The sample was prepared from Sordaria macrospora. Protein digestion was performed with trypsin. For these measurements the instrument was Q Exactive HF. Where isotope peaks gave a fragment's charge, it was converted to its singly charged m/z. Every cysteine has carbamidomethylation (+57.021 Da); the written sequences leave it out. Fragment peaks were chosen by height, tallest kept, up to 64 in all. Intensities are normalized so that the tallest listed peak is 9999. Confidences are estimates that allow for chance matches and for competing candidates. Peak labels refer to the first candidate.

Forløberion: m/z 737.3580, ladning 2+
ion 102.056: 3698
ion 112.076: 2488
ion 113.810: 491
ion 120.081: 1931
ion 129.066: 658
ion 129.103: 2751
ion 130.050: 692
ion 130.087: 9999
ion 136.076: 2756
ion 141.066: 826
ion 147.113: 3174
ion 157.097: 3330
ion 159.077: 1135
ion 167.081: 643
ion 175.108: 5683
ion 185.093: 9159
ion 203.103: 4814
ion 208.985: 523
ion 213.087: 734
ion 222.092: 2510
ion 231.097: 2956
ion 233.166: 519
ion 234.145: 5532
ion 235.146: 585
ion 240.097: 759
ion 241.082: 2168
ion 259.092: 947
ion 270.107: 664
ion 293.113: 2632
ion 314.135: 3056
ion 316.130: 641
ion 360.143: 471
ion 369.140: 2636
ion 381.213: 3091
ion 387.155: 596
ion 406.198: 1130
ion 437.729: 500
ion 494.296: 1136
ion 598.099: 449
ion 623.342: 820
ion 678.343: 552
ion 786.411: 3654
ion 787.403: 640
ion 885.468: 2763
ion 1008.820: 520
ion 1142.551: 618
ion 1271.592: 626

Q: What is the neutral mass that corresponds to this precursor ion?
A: The expression (m/z − 1.00728) × 2 evaluates to 1472.701 Da.

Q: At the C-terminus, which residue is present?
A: Lysine (K)

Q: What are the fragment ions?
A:
y1 +K: 147.11
y2 +S: 234.15
y3 +F: 381.21
y4 +L: 494.30
y5 +E: 623.34
y6 +Y: 786.41
y7 +V: 885.47
y9 +EQ: 1142.55
y10 +E: 1271.59
b2 +TT: 203.10
y1-H2O: 129.10
y1-NH3: 130.09
b2-H2O: 185.09
b3-H2O: 314.14
a2: 175.11
internal TE-H2O: 213.09
internal TE: 231.10
internal EE-H2O: 241.08
internal EE: 259.09
internal YE: 293.11
internal YEL: 406.20
immonium E: 102.06
immonium F: 120.08
immonium Y: 136.08

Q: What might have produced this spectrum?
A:
#1 TTEEQVYELFSK: near certain